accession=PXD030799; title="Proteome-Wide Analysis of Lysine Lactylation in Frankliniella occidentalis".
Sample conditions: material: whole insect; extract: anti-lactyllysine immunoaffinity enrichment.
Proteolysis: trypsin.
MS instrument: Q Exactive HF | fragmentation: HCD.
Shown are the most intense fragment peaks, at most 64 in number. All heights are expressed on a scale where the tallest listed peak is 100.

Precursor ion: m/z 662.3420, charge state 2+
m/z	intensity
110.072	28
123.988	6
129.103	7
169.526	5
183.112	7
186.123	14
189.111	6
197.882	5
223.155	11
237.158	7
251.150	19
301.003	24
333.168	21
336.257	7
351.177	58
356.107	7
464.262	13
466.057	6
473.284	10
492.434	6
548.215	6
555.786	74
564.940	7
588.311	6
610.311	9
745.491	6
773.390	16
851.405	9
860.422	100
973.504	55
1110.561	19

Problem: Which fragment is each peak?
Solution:
473.284	y4
588.311	y5 +D
773.390	y7 +GQ
860.422	y8 +S
973.504	y9 +I
1110.561	y10 +H
555.786	y10^2
351.177	b3 +NVH
464.262	b4 +I
851.405	b8
333.168	b3-H2O
186.123	a2
223.155	internal-HI-CO
251.150	internal-HI
110.072	Imm-H

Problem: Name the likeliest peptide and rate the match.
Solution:
1) NVHISGQDVAQR, 99%

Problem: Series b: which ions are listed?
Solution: b3, b4 and b8.

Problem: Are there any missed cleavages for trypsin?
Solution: Zero missed sites.

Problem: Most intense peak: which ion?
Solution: Assignment for m/z 860.422: y8, i.e. the last 8 residues (SGQDVAQR), charge 1+.